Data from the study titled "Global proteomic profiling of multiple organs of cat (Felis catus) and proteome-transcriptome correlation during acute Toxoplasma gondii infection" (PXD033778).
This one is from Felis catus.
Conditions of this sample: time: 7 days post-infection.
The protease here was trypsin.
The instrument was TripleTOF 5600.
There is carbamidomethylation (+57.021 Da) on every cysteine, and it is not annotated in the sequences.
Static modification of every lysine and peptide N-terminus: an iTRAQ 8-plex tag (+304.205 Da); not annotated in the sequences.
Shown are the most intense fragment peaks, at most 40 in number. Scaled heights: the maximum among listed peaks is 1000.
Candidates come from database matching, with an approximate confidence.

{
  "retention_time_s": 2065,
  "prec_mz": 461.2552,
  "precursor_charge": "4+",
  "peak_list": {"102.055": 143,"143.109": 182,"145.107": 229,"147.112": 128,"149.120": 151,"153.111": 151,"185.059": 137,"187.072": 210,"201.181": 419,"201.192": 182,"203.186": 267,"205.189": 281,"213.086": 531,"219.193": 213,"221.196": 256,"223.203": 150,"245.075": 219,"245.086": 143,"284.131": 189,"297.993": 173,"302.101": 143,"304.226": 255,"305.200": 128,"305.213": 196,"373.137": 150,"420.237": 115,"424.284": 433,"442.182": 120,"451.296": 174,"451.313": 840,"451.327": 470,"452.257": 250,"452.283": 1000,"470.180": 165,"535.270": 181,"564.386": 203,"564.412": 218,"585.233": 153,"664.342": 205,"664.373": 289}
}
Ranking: {"FPDAGEDELLK": "90%"}
Modifications: only the fixed ones
Chemical formula: C69[13C]14H132N18[15N]2O26
Calculated mass: 1841.0032 Da
Matched intensity: 33%
Backbone bonds with an ion: 4 of 10
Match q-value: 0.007
Protein match: IQ motif containing GTPase activating protein 1 (IQGAP1, A0ABI7Y4J9)
Position in protein: 1175-1185
Neutral mass: 1840.992 Da
Order taken from the database: P2-D3, A4-L9
Peaks accounted for:
y1: 451.313
y2: 564.412
b1: 452.283
b3: 664.373
a1: 424.284
internal DAGE: 373.137
imm(E): 102.055
cleaved tag: 305.213